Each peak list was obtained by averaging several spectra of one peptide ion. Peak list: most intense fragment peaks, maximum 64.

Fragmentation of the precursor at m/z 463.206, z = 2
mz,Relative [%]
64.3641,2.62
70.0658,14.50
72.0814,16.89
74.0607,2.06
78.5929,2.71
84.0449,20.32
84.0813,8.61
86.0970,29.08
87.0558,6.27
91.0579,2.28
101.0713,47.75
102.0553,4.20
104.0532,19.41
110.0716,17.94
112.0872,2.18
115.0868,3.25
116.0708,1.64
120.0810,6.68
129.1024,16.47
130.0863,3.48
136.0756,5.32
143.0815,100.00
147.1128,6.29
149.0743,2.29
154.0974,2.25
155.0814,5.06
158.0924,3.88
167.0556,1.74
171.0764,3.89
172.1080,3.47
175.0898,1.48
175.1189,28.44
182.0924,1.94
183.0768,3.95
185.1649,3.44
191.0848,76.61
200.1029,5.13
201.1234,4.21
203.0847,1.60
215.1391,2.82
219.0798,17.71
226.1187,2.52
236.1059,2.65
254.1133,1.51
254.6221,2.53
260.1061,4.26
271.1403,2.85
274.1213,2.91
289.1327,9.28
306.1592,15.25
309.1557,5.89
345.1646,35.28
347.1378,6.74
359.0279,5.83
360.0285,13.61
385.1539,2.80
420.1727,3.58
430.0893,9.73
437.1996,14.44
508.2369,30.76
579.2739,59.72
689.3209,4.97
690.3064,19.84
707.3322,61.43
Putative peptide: SMQAAMMR, 0.99
Mods: none | Calculated monoisotopic mass: 924.3980 Da | Intensity explained: 68% | Cleavages seen: 6 of 7
Peak annotations:
y1: 175.1189
y2: 306.1592
y3: 437.1996
y4: 508.2369
y4++: 254.6221
y5: 579.2739
y6: 707.3322
b2: 219.0798
b3: 347.1378
y1-NH3: 158.0924
y2-NH3: 289.1327
y3-NH3: 420.1727
y6-NH3: 690.3064
a2: 191.0848
internal-AA-CO: 115.0868
internal-AA: 143.0815
internal-QA-CO: 172.1080
internal-AM-CO: 175.0898
internal-QA: 200.1029
internal-AM: 203.0847
internal-MQ: 260.1061
internal-QAA: 271.1403
internal-AAM: 274.1213
imm(Q-NH3): 84.0449
imm(Q): 101.0713
imm(M): 104.0532
imm(R-NH3): 112.0872

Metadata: The sample analysed here came from Escherichia coli. Note that fragmentation was by HCD.